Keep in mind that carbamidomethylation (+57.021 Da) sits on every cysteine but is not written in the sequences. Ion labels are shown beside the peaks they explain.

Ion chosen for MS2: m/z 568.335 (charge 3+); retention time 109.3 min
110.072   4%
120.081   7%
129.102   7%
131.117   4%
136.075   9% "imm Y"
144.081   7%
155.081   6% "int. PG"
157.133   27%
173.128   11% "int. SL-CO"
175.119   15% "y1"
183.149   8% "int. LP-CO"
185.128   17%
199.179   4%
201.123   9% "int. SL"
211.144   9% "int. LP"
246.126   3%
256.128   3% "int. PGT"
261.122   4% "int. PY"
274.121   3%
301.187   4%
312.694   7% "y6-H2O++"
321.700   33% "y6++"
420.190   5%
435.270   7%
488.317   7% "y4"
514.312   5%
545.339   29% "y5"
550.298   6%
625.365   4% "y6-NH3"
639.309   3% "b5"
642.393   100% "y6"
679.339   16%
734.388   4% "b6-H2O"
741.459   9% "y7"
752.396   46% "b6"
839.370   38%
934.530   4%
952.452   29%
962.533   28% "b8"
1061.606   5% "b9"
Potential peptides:
1. KPYYSLPIVPGTVLR (confidence 99%)
PTMs: none; Elemental formula: C82H131N19O20; Observed mass: 1701.983 Da
Likely also present: ALLCEDLFR/2 at m/z 568.79, with 185.128 b2 | 435.270 y3 | 550.298 y4 | 679.339 y5 | 839.370 y6 | 952.452 y7

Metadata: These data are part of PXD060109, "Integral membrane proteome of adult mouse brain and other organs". Sample origin: Mus musculus. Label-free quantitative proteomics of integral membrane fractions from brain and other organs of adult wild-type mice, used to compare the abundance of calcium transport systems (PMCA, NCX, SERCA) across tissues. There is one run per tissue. Experimental condition: genotype: wild type; material: spleen; extract: integral membrane fraction (carbonate-extracted); time: adult. Digestion: trypsin.